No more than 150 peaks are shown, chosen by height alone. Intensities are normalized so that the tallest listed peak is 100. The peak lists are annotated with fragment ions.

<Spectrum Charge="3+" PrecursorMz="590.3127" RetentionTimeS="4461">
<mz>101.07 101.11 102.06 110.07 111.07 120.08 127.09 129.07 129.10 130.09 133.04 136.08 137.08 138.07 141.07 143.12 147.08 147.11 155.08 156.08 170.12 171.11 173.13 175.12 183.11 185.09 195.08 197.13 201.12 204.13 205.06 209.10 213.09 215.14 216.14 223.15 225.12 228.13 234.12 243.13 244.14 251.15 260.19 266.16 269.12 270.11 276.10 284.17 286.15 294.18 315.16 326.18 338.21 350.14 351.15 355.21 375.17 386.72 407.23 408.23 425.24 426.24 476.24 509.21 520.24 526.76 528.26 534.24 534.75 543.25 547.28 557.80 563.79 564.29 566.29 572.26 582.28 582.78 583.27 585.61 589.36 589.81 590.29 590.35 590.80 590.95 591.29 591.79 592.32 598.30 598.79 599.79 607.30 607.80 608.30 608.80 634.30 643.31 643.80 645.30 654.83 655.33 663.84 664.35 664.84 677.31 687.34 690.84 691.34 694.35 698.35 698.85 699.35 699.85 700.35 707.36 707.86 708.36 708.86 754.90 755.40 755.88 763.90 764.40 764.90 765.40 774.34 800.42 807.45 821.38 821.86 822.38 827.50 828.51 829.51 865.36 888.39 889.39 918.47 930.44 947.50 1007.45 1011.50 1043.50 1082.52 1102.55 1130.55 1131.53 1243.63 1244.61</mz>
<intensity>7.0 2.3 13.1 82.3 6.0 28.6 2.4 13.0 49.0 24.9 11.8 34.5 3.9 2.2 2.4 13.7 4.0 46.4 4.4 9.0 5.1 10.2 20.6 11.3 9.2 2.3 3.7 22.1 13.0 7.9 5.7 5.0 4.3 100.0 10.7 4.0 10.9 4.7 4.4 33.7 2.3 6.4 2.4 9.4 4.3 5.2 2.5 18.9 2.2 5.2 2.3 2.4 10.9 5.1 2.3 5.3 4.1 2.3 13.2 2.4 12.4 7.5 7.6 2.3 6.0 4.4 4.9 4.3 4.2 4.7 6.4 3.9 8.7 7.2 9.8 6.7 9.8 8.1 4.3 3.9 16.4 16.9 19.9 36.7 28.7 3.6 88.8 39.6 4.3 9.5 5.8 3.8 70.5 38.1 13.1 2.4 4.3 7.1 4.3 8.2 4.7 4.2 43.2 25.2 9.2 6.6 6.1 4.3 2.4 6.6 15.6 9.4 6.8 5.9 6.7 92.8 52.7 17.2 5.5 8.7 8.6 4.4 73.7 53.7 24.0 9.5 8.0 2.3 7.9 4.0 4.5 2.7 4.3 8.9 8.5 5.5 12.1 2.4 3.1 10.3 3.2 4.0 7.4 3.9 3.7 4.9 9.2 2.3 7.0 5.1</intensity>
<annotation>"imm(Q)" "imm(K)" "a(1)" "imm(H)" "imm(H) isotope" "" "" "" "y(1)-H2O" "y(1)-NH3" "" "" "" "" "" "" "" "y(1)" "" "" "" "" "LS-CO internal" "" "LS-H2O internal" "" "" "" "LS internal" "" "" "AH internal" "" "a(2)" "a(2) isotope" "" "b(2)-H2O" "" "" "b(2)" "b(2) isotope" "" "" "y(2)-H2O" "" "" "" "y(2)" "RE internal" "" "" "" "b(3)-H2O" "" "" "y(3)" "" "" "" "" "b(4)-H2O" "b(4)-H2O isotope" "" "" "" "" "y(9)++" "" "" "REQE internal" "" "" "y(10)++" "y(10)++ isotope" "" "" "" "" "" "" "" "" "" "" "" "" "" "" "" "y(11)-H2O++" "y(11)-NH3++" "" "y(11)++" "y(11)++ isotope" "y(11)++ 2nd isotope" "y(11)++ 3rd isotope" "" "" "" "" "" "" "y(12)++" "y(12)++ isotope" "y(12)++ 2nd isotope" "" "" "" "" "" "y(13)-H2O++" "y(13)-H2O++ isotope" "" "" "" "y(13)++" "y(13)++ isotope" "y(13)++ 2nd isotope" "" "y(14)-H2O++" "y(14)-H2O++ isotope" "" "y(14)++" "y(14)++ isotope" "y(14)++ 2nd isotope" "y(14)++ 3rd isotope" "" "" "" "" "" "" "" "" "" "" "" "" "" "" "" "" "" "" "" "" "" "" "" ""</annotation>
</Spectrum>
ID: EILSLSASREQEAAHK, probability 99%
Calculated mass: 1767.9115 Da | Mass error: +2.7 ppm | Share of listed intensity explained: 57% | Bonds covered: 9 of 15 | Protein match: Ras GTPase-activating-like protein IQGAP3 (IQGAP3, Q86VI3) | Position in protein: 1387-1402 | Observed mass: 1767.916 Da

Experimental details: Sample species: Homo sapiens. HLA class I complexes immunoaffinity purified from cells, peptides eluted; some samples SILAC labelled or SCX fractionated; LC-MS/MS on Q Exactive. Fragmented using HCD.